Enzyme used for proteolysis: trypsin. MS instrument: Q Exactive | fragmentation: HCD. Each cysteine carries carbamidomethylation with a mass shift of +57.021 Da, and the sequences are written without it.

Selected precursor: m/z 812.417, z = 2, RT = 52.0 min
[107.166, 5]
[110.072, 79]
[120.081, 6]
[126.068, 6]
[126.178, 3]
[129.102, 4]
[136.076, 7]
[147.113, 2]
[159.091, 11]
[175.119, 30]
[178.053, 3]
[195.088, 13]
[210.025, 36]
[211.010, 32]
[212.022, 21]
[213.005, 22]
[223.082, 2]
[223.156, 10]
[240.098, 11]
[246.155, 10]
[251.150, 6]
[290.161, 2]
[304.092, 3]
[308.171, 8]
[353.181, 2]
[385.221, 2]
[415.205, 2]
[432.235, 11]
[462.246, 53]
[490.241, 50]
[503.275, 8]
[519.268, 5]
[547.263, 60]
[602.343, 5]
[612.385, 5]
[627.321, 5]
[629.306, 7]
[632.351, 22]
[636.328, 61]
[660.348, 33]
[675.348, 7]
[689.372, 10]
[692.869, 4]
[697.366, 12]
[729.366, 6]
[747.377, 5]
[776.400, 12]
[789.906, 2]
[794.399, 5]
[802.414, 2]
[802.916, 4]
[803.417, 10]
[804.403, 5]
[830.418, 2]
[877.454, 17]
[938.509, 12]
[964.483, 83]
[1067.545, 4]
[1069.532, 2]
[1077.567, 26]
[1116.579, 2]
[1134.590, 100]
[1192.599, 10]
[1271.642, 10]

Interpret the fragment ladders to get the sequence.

The uncharged mass of the precursor at m/z 812.417 (2+) is 1622.819 Da.

y ions, from the C-terminus, starting at water plus a proton (19.018):
y1 175.119: +156.101 = R
y2 246.155: +71.036 = A
y3 432.235: +186.080 = W
y4 503.275: +71.040 = A
y5 602.343: +99.068 = V
y6 689.372: +87.029 = S
y7 776.400: +87.028 = S
y8 877.454: +101.054 = T
y9 964.483: +87.029 = S
y10 1077.567: +113.084 = L/I
y11 1134.590: +57.023 = G
y12 1271.642: +137.052 = H
The gap from the last y ion to the whole peptide (MH+) is 352.18, which corresponds to an unresolved gap

b series, read from the N-terminus, beginning at a proton (1.007):
b(n) 240.098: +239.091 = an unresolved gap
b(n) 353.181: +113.083 = L/I
b(n) 490.241: +137.060 = H
b(n) 547.263: +57.022 = G
b(n) 660.348: +113.085 = L/I
b(n) 747.377: +87.029 = S
b(n) 1192.599: +445.222 = an unresolved gap
Delta mass, final b ion to full peptide (MH+ minus water): 413.22 = an unresolved gap

Putting the steps together: <gap 239.091>LHGLSTSSVAWAR. This is not a full sequence. Leu and Ile weigh the same, so both are written L.

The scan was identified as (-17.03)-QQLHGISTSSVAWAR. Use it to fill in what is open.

The gap of 239.091 is (-17.03)-QQ, calculated 239.091.
The peptide's calculated mass is 1622.817 Da.

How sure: 99%
Peaks accounted for:
imm(H): 110.072
imm(W): 159.091
y1+: 175.119
int HG: 195.088
int LH-CO: 223.156
b2+: 240.098
y2+: 246.155
int LH: 251.150
int LHG: 308.171
b3+: 353.181
y3-NH3+: 415.205
y3+: 432.235
a4+: 462.246
b4+: 490.241
y4+: 503.275
a5+: 519.268
b5+: 547.263
y5+: 602.343
y12-H2O++: 627.321
a6+: 632.351
y12++: 636.328
b6+: 660.348
y6+: 689.372
y13++: 692.869
b7-H2O+: 729.366
b7+: 747.377
y7+: 776.400
p-H2O++: 803.417
b8-H2O+: 830.418
y8+: 877.454
y9+: 964.483
y10+: 1077.567
y11-H2O+: 1116.579
y11+: 1134.590
b12+: 1192.599
y12+: 1271.642